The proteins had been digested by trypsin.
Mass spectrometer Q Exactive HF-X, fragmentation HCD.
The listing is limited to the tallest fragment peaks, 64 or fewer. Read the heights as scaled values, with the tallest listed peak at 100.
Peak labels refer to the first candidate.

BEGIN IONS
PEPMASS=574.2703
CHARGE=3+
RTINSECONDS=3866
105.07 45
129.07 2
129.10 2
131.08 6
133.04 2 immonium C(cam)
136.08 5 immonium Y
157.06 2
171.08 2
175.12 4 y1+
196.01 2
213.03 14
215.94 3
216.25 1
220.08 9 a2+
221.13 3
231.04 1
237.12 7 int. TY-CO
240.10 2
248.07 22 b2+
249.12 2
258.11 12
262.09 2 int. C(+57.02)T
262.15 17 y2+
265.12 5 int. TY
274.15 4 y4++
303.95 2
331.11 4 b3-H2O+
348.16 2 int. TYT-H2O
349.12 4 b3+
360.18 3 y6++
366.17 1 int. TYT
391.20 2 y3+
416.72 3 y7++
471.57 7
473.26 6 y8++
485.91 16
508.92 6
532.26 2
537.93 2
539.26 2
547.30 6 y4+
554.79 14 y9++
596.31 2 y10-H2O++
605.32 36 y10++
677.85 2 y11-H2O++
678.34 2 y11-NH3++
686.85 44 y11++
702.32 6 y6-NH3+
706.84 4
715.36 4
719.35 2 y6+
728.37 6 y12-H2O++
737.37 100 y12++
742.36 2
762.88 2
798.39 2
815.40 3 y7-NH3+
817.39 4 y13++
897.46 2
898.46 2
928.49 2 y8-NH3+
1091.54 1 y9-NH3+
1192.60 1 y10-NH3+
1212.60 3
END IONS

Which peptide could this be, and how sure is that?
SC(+57.02)TYTYLLGDRESR (confidence 0.99)

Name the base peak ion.
m/z 737.37 is y12++: the last 12 residues (TYTYLLGDRESR), charge 2+.

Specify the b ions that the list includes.
b2 and b3.

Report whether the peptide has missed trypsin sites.
The missed-cleavage count is 1, with no cut after R11.